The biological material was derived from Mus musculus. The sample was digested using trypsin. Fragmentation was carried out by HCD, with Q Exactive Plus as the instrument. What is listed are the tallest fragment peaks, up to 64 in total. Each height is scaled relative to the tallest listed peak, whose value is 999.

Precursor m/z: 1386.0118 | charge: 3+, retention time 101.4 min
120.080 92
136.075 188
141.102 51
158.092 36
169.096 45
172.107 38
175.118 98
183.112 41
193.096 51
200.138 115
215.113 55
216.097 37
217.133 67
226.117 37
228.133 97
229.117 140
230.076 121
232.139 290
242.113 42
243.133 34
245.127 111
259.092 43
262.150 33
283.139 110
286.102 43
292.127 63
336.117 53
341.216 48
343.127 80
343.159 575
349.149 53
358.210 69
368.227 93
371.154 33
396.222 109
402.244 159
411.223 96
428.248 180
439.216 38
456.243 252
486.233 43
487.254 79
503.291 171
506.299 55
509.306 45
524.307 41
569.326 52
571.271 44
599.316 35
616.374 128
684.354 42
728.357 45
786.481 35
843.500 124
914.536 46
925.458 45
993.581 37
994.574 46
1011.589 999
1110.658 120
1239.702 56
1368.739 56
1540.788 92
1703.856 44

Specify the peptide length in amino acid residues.
It has 39 residues.

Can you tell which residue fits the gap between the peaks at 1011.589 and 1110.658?
The peaks are 99.069 apart, matching valine (V) with residue mass 99.068.

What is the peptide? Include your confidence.
IDNLIDPGSPFLEFSQFAGYQLYGDEEVPAGGIITGIGR
Assignment confidence: high

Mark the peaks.
175.118: y1
232.139: y2
402.244: y4
503.291: y5
616.374: y6
786.481: y8
843.500: y9
914.536: y10
1011.589: y11
506.299: y11^2
1110.658: y12
1239.702: y13
1368.739: y14
1540.788: y16
1703.856: y17
229.117: b2
343.159: b3
456.243: b4
569.326: b5
684.354: b6
925.458: b9
158.092: y1-NH3
215.113: y2-NH3
993.581: y11-H2O
439.216: b4-NH3
428.248: a4
141.102: internal PA-CO
169.096: internal PA
200.138: internal NL-CO
216.097: internal SQ
217.133: internal PF-CO
226.117: internal PAG
228.133: internal NL
230.076: internal DN
242.113: internal PGS
243.133: internal LE
245.127: internal PF
259.092: internal EE
283.139: internal PAGG
292.127: internal YQ
336.117: internal YGD
341.216: internal NLI
349.149: internal GYQ
358.210: internal PFL
396.222: internal PAGGI
486.233: internal PGSPF
487.254: internal PFLE
509.306: internal PAGGII
599.316: internal PGSPFL
120.080: immonium F
136.075: immonium Y

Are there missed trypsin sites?
None present.

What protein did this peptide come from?
Methylcrotonoyl-CoA carboxylase beta chain, mitochondrial (Mccc2, Q3ULD5), residues 87 to 125.

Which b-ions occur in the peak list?
b2, b3, b4, b5, b6 and b9.